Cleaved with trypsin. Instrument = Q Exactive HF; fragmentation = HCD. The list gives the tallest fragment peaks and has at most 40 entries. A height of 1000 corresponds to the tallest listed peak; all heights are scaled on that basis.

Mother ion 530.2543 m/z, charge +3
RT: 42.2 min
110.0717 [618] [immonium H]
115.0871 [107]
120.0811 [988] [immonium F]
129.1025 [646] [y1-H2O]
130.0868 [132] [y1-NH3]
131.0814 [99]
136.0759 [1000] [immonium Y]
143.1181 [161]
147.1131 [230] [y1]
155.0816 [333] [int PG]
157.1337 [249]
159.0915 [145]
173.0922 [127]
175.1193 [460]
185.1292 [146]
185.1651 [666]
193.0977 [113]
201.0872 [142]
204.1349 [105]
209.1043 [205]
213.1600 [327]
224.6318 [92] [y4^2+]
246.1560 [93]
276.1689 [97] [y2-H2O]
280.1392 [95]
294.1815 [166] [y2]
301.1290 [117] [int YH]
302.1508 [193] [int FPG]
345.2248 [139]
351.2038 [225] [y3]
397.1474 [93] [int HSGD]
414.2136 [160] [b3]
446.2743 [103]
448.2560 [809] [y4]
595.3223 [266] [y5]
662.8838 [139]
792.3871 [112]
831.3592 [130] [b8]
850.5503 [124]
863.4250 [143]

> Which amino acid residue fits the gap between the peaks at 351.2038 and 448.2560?
The step is 97.0522; proline (P) has residue mass 97.0528 and matches it.

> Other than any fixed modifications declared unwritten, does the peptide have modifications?
Modifications to report: none.

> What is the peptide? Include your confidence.
IYHSGDTGYFPGFK
Estimated confidence: confident

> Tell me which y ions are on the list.
y1, y2, y3, y4 and y5.